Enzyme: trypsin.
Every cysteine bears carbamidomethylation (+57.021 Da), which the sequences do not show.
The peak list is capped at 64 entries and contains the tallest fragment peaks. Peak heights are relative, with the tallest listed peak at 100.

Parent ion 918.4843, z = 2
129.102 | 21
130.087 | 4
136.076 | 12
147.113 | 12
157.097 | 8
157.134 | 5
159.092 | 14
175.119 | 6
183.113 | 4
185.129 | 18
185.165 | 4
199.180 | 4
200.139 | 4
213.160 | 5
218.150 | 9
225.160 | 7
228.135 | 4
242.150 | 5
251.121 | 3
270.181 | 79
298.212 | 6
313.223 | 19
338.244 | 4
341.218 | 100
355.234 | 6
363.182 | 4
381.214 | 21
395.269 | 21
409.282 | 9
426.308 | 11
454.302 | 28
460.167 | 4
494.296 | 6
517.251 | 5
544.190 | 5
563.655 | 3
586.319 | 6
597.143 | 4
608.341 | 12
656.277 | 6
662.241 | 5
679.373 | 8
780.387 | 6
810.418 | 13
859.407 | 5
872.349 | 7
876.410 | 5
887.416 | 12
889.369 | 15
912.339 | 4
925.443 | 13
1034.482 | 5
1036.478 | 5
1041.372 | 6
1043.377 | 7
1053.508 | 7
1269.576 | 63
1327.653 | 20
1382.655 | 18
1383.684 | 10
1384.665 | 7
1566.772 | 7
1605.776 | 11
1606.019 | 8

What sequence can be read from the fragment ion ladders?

The precursor, m/z 918.4843 with charge state 2+, has neutral mass 1834.954 Da.

y ladder, starting at 19.018 for water plus a proton, read from the C-terminus:
y1 147.113: +128.095 = K
y2 218.150: +71.037 = A
y3 381.214: +163.064 = Y
y4 494.296: +113.082 = L/I
y5 608.341: +114.045 = N
y6 679.373: +71.032 = A
y7 810.418: +131.045 = M
y8 925.443: +115.025 = D
y9 1053.508: +128.065 = Q
y11 1269.576: +216.068 = a gap consistent with D + T, or E + S
y12 1382.655: +113.079 = L/I
y14 1566.772: +184.117 = a gap consistent with A + L/I
Delta (MH+ - last y): 269.19 = a gap consistent with L/I + R

b ladder from the N-terminus, baseline proton = 1.007:
b(n) 157.097: +156.090 = a gap consistent with R, or G + V
b(n) 270.181: +113.084 = L/I
b(n) 341.218: +71.037 = A
b(n) 454.302: +113.084 = L/I

Together the steps give <gap 156.090>LALL<gap 216.068>QDMANLYAK, with each open stretch written as its mass. Leu and Ile weigh the same, so both are written L.

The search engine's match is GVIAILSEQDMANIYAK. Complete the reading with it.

Gap 156.090 -> GV (156.090)
Gap 216.068 -> SE (216.075)
Peptide mass: 1834.950 Da (calculated).

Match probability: 0.99
Fragment matches: 129.102: a2, 130.087: y1-NH3, 136.076: Imm-Y, 147.113: y1, 157.097: b2, 157.134: IA-CO internal, 185.129: IA internal, 185.165: VI-CO internal, 200.139: y2-H2O, 213.160: VI internal, 218.150: y2, 228.135: NI internal, 270.181: b3, 298.212: IAI internal, 313.223: a4, 341.218: b4, 381.214: y3, 426.308: a5, 454.302: b5, 460.167: SEQD internal, 494.296: y4, 608.341: y5, 679.373: y6, 810.418: y7, 925.443: y8, 1036.478: y9-NH3, 1053.508: y9, 1269.576: y11, 1382.655: y12, 1566.772: y14